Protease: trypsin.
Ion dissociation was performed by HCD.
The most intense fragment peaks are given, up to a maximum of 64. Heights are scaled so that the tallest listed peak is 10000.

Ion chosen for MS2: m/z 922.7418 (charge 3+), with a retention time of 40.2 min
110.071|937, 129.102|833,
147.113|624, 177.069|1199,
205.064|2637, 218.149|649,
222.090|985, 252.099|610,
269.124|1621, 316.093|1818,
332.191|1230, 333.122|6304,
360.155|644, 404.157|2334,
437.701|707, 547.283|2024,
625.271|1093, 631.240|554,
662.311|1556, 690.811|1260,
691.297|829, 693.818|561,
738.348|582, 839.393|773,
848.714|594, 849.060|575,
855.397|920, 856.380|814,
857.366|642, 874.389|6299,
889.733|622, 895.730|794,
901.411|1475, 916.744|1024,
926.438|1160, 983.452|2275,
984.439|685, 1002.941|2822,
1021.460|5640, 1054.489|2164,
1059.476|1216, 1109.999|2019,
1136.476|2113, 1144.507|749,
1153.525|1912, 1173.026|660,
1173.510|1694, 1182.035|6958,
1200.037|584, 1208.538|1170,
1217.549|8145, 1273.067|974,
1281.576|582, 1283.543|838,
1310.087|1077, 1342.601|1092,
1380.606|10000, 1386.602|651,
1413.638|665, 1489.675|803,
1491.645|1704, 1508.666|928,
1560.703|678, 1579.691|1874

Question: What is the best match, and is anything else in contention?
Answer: M(ox)GQAGSTISNSHAQPFDFPDDSQNAK (0.99)

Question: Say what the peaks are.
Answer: 110.071 is immonium H; 129.102 is y1-H2O; 147.113 is y1; 177.069 is a2; 205.064 is b2; 218.149 is y2; 269.124 is b3-CH4SO; 316.093 is b3-NH3; 332.191 is y3; 333.122 is b3; 360.155 is int PFD; 404.157 is b4; 437.701 is y8^2; 547.283 is y5; 631.240 is b7-H2O; 662.311 is y6; 690.811 is y12^2; 693.818 is b14^2; 856.380 is y8-H2O; 857.366 is y8-NH3; 874.389 is y8; 901.411 is parent-CH4SO^3; 916.744 is parent-H2O^3; 1002.941 is y18^2; 1021.460 is y9; 1059.476 is y19^2; 1109.999 is y20^2; 1136.476 is y10; 1144.507 is y21-H2O^2; 1153.525 is y21^2; 1173.026 is y22-H2O^2; 1173.510 is y22-NH3^2; 1182.035 is y22^2; 1208.538 is y23-H2O^2; 1217.549 is y23^2; 1273.067 is y24-NH3^2; 1281.576 is y24^2; 1283.543 is y11; 1310.087 is y25^2; 1380.606 is y12; 1386.602 is b14; 1491.645 is y13-NH3; 1508.666 is y13; 1579.691 is y14

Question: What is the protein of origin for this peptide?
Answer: Gap junction alpha-1 protein (Gja1, P23242, Mus musculus), residues 320 to 345.

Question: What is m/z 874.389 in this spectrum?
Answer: The peak at m/z 874.389 comes from y8, that is, the last 8 residues (PDDSQNAK), charge 1+.

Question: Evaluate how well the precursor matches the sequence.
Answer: Calculated m/z: 922.7402; error: +1.7 ppm.

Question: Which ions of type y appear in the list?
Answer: y1, y2, y3, y5, y6, y8, y9, y10, y11, y12, y13, y14, y18, y19, y20, y21, y22, y23, y24 and y25.